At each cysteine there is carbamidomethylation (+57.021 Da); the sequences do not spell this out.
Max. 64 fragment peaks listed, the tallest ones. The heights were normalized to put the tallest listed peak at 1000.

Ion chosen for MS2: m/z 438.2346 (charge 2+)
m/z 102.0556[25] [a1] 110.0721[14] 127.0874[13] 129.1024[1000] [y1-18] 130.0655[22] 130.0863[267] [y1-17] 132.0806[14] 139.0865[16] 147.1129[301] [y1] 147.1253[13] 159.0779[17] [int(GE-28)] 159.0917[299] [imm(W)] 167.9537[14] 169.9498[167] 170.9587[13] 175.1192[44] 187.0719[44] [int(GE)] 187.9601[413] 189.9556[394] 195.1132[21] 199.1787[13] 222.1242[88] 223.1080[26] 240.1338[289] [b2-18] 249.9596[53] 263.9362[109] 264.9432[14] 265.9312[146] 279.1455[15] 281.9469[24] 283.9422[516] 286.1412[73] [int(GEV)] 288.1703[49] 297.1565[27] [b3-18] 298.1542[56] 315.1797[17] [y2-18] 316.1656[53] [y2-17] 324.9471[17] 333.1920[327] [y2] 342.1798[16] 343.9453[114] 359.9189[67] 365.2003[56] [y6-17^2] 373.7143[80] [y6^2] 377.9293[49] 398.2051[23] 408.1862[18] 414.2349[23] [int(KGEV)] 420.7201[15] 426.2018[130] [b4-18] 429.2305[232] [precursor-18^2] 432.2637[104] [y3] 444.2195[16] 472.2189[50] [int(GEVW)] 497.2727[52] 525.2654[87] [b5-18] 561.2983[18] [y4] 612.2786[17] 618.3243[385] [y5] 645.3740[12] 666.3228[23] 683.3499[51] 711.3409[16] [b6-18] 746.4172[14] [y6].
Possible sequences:
#1 EKGEVWK | 0.99
Calculated monoisotopic mass: 874.4549 Da
Precursor error: -0.3 ppm
Matched intensity: 59%
Cleavages seen: 6 of 6
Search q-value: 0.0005
Protein: Low-density lipoprotein receptor-related protein 2 (LRP2, P98164)
Position in protein: 4290-4296
Precursor neutral mass: 874.455 Da
Stretches of unproven order: none

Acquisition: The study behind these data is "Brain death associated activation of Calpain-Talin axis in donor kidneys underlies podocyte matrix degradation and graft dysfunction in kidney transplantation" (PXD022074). The specimen is from Homo sapiens. enzyme=trypsin. Instrument: Q Exactive HF.